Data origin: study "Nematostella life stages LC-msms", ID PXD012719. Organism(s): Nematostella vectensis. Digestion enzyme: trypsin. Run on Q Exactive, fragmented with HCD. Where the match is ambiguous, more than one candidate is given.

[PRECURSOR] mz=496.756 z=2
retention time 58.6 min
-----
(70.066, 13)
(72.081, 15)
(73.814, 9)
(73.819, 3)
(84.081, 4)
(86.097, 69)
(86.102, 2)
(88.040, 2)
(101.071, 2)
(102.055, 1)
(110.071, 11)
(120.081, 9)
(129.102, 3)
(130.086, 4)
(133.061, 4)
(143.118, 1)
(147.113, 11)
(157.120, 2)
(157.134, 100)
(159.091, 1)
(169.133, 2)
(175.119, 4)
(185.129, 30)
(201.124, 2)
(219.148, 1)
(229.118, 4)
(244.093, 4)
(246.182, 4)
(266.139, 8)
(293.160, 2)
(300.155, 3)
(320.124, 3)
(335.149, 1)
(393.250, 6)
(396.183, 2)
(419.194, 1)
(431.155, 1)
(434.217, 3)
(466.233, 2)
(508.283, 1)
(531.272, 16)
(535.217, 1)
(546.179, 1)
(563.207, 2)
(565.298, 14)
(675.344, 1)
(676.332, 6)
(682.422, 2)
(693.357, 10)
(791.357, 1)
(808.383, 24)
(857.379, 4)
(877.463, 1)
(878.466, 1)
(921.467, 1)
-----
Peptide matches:
* ALDQGDFVK	99%
Molecular formula: C44H69N11O15; Calculated mass: 991.4975 Da; Intensity explained: 77%; Backbone bonds with an ion: 7 of 8; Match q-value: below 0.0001; From protein: phosphoenolpyruvate carboxykinase (GTP) (NEMVEDRAFT_v1g103590, A7S418); Protein positions: 180-188; Neutral mass: 991.497 Da; Stretches of unproven order: G5-D6
Peak assignments:
157.134	a2
86.097	imm. L/I
185.129	b2
808.383	y7
72.081	imm. V
565.298	y5
147.113	y1
693.357	y6
120.081	imm. F
676.332	y6-NH3
393.250	y3
130.086	y1-NH3
229.118	LD internal
244.093	DQ internal
246.182	y2
84.081	imm. K-NH3
300.155	b3
320.124	GDF internal
129.102	y1-H2O
101.071	imm. Q
88.040	imm. D
201.124	LD-CO internal
396.183	y7-NH3++
419.194	GDFV internal
791.357	y7-NH3
921.467	y8
675.344	y6-H2O